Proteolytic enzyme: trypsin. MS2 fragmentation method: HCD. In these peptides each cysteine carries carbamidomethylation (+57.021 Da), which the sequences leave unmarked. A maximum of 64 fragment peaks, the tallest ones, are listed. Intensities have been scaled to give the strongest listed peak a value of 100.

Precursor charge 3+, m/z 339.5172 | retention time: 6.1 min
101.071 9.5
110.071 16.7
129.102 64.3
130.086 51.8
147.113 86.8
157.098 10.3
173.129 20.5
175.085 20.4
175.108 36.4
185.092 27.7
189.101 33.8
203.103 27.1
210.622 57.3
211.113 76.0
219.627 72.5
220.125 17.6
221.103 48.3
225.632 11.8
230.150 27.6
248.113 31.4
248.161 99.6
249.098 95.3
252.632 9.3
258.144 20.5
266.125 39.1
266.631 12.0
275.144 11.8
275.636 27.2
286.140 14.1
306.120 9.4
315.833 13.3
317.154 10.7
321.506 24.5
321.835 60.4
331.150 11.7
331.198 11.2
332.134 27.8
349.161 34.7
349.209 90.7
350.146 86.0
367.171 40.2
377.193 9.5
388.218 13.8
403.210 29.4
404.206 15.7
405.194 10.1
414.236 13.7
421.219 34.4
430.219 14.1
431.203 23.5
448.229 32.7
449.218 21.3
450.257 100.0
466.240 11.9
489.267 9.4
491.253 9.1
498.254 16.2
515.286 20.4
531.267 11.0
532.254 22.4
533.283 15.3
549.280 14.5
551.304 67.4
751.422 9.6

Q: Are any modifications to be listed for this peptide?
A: No.

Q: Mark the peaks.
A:
147.113,y1
248.161,y2
349.209,y3
175.108,y3 2+
450.257,y4
225.632,y4 2+
551.304,y5
751.422,y7
266.125,b2
367.171,b3
466.240,b4
129.102,y1-H2O
130.086,y1-NH3
230.150,y2-H2O
331.198,y3-H2O
248.113,b2-H2O
249.098,b2-NH3
349.161,b3-H2O
350.146,b3-NH3
175.085,b3-H2O 2+
448.229,b4-H2O
449.218,b4-NH3
549.280,b5-H2O
275.144,b5-H2O 2+
275.636,b5-NH3 2+
101.071,a1
185.092,internal TT-H2O
203.103,internal TT
110.071,immonium H

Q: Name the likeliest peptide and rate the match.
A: {"QHTVTTTTK": "almost certain, 99%"}

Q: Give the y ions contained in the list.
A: y1, y2, y3, y4, y5 and y7.

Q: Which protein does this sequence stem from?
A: Major prion protein (PRNP, P04156), residues 186 to 194.